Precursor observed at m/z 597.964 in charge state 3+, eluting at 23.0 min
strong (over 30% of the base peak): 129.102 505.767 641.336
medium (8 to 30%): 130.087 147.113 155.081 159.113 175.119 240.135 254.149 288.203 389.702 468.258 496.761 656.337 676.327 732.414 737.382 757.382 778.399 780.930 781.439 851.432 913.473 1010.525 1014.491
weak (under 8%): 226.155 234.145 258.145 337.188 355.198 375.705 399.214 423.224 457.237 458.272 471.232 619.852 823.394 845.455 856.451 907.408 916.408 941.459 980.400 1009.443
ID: RQNLEHYNGKEFEK [0.99]
PTMs: none | Chemical formula: C78H118N24O25
Matched peaks: {"129.102": "y1-H2O+", "130.087": "y1-NH3+", "147.113": "y1+", "258.145": "y2-H2O+", "389.702": "b6++", "399.214": "b3+", "423.224": "y3+", "471.232": "b7++", "641.336": "b5+", "676.327": "b11-H2O++", "737.382": "y6+", "778.399": "b6+", "823.394": "b13++", "851.432": "y7+", "941.459": "b7+", "1014.491": "y8+"}

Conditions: Sample organism: Mus musculus. The sample: material: nuclear extract; extract: GFP-trap immunoprecipitate. Cleavage enzyme: trypsin. Data were collected with HCD fragmentation on Q Exactive HF-X.